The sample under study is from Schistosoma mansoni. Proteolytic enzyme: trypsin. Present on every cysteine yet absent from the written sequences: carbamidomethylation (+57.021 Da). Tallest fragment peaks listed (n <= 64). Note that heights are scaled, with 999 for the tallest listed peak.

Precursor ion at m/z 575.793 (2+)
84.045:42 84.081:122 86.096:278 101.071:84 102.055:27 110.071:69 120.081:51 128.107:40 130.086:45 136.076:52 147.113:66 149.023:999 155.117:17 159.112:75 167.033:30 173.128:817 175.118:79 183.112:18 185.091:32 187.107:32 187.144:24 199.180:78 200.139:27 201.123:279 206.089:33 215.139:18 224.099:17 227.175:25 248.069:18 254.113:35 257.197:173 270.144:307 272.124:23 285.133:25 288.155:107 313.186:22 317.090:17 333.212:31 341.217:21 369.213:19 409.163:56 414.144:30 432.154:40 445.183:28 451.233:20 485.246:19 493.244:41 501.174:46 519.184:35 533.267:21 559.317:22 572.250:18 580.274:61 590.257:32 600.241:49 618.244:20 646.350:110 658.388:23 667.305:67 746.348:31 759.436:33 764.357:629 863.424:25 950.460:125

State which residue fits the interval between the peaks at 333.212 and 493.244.
The spacing of 160.032 matches cysteine (C) with carbamidomethylation, whose residue mass is 160.031.

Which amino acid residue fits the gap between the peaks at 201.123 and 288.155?
gap=87.032; residue=serine (S); residue mass=87.032

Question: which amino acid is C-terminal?
It is lysine (K).

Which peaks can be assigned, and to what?
84.08 (imm. K-NH3), 130.09 (y1-NH3), 147.11 (y1), 159.11 (int(VS-CO)), 173.13 (a2), 183.11 (b2-H2O), 185.09 (int(PS)), 187.11 (int(VS)), 201.12 (b2), 248.07 (int(SC)), 254.11 (int(PSS-H2O)), 270.14 (b3-H2O), 272.12 (int(PSS)), 288.16 (b3), 333.21 (y3), 369.21 (b4-H2O), 432.15 (int(PSSC)), 493.24 (y4), 519.18 (int(PSSCS)), 580.27 (y5), 667.31 (y6), 746.35 (y7-H2O), 764.36 (y7), 863.42 (y8), 950.46 (y9)

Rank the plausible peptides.
TVSVPSSCSVK, 0.99

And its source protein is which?
Ubiquilin 1,2, putative (G4M0X2), residues 16 to 26.

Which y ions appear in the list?
y1, y3, y4, y5, y6, y7, y8 and y9.

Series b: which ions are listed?
b2 and b3.